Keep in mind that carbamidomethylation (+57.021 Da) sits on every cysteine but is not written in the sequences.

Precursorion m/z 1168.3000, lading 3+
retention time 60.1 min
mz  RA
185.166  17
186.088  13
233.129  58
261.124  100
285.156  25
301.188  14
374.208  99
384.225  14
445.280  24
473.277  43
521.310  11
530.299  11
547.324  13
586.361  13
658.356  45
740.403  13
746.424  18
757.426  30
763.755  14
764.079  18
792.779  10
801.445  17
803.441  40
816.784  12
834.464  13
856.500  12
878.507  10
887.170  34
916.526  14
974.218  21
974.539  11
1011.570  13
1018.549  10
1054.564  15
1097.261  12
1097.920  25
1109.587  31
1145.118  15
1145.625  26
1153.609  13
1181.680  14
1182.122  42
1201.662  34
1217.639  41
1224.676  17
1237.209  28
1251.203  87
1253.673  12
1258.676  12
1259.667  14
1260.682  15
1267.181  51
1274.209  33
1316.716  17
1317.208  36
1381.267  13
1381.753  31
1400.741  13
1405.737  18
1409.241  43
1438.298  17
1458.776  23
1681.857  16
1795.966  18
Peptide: LVPYLVGQVVAGAQALQLFESHAGHLGPQLFNK isolated at M+1
Reliability: highly likely, 85%
Molecular formula: C163H253N43O43
Calculated mass: 3500.8932 Da
Cleavages seen: 16 of 32
Source protein: Uroporphyrinogen decarboxylase (UROD, P06132)
Precursor neutral mass: 3501.878 Da (M+1 peak)
Order not fixed by the main ion series: L1-V2, P3-Y4, G7-Q8, A13-A15, L16-L18, F19-E20, S21-H25, P28-Q29, L30-K33
Fragment annotation: 185.166 [a2]; 285.156 [internal VGQ]; 374.208 [internal PYL]; 384.225 [internal VGQV]; 445.280 [a4]; 473.277 [b4]; 521.310 [y4]; 530.299 [internal PYLVG]; 586.361 [b5]; 658.356 [internal PYLVGQ]; 746.424 [y6]; 803.441 [y7]; 916.526 [y8]; 1018.549 [y18++]; 1097.261 [y31+++]; 1109.587 [y20-NH3++]; 1153.609 [y21++]; 1182.122 [y22++]; 1217.639 [y23++]; 1258.676 [y24-NH3++]; 1267.181 [y24++]; 1316.716 [y25++]; 1317.208 [y25++ iso1]; 1400.741 [y27-NH3++]; 1405.737 [y13]; 1409.241 [y27++]; 1458.776 [y28++]; 1681.857 [y15]

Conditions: Sample origin: Homo sapiens. Fragmentation type: HCD.